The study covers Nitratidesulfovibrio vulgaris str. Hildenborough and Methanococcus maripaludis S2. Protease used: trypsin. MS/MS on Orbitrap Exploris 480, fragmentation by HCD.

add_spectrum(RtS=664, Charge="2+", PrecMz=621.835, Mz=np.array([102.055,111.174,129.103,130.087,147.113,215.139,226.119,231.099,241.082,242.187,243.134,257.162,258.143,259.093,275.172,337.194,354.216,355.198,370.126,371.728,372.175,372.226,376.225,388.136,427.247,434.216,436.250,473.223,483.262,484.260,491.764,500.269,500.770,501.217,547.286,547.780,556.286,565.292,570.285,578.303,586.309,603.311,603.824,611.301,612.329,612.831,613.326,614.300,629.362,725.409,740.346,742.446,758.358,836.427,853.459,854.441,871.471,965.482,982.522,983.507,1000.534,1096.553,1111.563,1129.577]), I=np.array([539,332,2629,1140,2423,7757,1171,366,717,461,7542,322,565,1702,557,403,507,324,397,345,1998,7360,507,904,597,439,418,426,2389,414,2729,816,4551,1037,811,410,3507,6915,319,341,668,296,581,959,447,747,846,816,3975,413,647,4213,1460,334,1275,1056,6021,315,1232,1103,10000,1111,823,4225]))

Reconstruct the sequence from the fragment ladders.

Neutral precursor mass: 1241.655 Da, from m/z 621.835 at charge 2+.

We read the y series from the C-terminus, starting from water plus a proton (19.018):
y1 147.113: +128.095 = K
y2 275.172: +128.059 = Q
y3 372.226: +97.054 = P
y5 629.362: +257.136 = a gap that may be A + W, or E + K, or R + T (this step gives no order)
y6 742.446: +113.084 = L/I
y8 1000.534: +258.088 = tentatively E + E
y9 1129.577: +129.043 = E
From the final y ion to the whole peptide (MH+): 113.09 = L/I

From the N-terminus, the b series, with one proton (1.007) as its origin:
b2 243.134: +242.127 = a gap that may be E + L/I, or K + N (this step gives no order)
b3 372.175: +129.041 = E
b4 501.217: +129.042 = E
b5 614.300: +113.083 = L/I
b? 1096.553: +482.253 = a gap that this step does not resolve
The whole peptide (MH+ - H2O) lies 128.10 above the last b ion, matching K

The steps fix LEEEL<257.136>PQK, where a mass stands for residues that they leave open. Leu and Ile weigh the same, so both are written L.

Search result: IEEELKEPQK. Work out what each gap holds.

257.136 = KE (calculated 257.138)
Whole peptide: calculated 1241.650 Da, measured 1241.655.

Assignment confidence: 99%
Peak annotations: 147.11 = y1; 275.17 = y2; 372.23 = y3; 629.36 = y5; 742.45 = y6; 371.73 = y6^2; 436.25 = y7^2; 1000.53 = y8; 500.77 = y8^2; 1129.58 = y9; 565.29 = y9^2; 243.13 = b2; 372.18 = b3; 501.22 = b4; 614.30 = b5; 1096.55 = b9; 129.10 = y1-H2O; 130.09 = y1-NH3; 257.16 = y2-H2O; 258.14 = y2-NH3; 354.22 = y3-H2O; 355.20 = y3-NH3; 483.26 = y4-H2O; 427.25 = y7-H2O^2; 982.52 = y8-H2O; 983.51 = y8-NH3; 491.76 = y8-H2O^2; 1111.56 = y9-H2O; 556.29 = y9-H2O^2; 215.14 = a2; 473.22 = a4; 586.31 = a5; 612.83 = prec-H2O^2; 613.33 = prec-NH3^2; 226.12 = internal PQ; 231.10 = internal EE-CO; 241.08 = internal EE-H2O; 242.19 = internal LK; 259.09 = internal EE; 370.13 = internal EEE-H2O; 388.14 = internal EEE; 500.27 = internal EELK; 102.06 = E immonium